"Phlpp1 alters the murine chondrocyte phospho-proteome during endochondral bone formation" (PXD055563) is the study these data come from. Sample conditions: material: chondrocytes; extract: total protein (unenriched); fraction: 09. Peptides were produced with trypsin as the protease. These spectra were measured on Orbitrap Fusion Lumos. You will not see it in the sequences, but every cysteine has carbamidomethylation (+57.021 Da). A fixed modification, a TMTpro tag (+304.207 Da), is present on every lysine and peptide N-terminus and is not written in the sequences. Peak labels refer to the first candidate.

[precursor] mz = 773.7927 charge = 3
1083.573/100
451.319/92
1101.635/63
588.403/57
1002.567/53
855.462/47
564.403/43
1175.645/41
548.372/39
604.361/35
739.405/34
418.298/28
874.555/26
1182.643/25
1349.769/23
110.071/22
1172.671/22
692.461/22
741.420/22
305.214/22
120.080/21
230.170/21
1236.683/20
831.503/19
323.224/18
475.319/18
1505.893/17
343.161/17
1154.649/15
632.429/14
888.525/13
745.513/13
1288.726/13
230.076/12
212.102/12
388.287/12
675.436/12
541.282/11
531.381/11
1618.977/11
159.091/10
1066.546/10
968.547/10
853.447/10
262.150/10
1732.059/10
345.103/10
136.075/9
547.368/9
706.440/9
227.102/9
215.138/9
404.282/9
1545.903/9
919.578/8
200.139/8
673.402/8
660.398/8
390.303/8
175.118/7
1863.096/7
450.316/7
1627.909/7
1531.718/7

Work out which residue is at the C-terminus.
K, that is, lysine.

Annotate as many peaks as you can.
159.091 immonium W
305.214 whole tag
343.161 internal LDN
390.303 a1
418.298 b1
451.319 y1
475.319 b2
564.403 y2
588.403 b3
675.436 y3-NH3
692.461 y3
831.503 b5
888.525 b6
1002.567 b7
1101.635 b8
1172.671 b9
1627.909 b13

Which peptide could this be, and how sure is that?
LGIWGGNVALDNLQIK (prob. 0.99)
Probably mixed in: IITLEEGDLILTGTPK/3 at m/z 774.47, with b2 531.381, y2 548.372, b3 632.429, y4 706.440, b4 745.513, b5 874.555, b8 1175.645, b9 1288.726